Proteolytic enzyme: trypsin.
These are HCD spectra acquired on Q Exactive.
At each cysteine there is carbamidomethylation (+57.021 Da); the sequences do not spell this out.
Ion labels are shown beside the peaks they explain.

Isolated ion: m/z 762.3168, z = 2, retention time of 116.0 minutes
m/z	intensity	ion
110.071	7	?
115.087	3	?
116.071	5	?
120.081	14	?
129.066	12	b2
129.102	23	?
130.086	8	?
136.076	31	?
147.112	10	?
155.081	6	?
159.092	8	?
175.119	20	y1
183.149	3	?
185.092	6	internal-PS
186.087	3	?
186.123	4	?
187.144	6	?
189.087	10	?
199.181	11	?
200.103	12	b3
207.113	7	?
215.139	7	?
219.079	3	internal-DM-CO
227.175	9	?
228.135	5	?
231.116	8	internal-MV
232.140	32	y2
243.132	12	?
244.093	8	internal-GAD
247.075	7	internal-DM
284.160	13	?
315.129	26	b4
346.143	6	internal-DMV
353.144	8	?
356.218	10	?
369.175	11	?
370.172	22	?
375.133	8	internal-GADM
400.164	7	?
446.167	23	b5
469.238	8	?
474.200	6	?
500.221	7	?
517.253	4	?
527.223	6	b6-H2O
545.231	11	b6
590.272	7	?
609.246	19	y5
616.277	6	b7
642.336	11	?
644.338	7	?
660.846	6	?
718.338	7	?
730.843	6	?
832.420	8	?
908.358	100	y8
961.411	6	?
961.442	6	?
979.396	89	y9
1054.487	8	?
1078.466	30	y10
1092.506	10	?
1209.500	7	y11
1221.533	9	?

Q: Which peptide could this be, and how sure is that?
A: AGADMVAPSDMMDGR
Conf.: 99%

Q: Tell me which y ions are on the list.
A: y1, y2, y5, y8, y9, y10 and y11.

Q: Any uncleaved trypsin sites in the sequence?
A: It has none.